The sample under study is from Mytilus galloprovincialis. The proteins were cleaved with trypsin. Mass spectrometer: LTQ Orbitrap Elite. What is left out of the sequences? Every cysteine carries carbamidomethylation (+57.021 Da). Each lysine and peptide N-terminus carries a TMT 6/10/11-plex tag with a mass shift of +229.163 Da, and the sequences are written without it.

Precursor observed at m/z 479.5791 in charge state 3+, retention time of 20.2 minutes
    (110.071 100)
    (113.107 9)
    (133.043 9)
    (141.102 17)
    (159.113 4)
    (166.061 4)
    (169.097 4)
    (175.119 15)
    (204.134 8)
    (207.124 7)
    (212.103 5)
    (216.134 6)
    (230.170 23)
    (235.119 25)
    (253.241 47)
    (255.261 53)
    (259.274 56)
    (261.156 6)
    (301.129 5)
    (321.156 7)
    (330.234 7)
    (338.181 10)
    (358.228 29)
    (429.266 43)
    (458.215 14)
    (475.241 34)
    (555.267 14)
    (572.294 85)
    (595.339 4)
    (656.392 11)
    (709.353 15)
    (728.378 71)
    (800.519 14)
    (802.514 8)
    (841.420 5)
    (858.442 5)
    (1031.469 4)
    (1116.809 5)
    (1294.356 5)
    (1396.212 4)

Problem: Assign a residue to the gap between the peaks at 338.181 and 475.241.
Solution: The gap equals 137.060 and corresponds to histidine (H), which has a residue mass of 137.059.

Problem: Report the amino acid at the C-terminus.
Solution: Arginine (R).

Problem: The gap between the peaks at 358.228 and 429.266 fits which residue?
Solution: Measured gap 71.038 versus residue mass 71.037: a match to alanine (A).

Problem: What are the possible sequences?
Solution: QAPSDHPHYR (prob. 99%)

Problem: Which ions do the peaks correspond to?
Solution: immonium H (110.071) | AP-CO internal (141.102) | AP internal (169.097) | y1 (175.119) | HP-CO internal (207.124) | cleaved tag (230.170) | HP internal (235.119) | HY internal (301.129) | y2-NH3 (321.156) | a1 (330.234) | y2 (338.181) | b1 (358.228) | b2 (429.266) | y3-NH3 (458.215) | y3 (475.241) | y4-NH3 (555.267) | y4 (572.294) | b4-H2O (595.339) | y5 (709.353) | b5 (728.378)

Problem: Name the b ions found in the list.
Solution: b1, b2 and b5.

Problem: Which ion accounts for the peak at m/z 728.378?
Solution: The ion at m/z 728.378 is b5, corresponding to the first 5 residues (QAPSD), charge 1+.

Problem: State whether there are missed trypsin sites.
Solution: None present.

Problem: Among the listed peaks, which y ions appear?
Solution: y1, y2, y3, y4 and y5.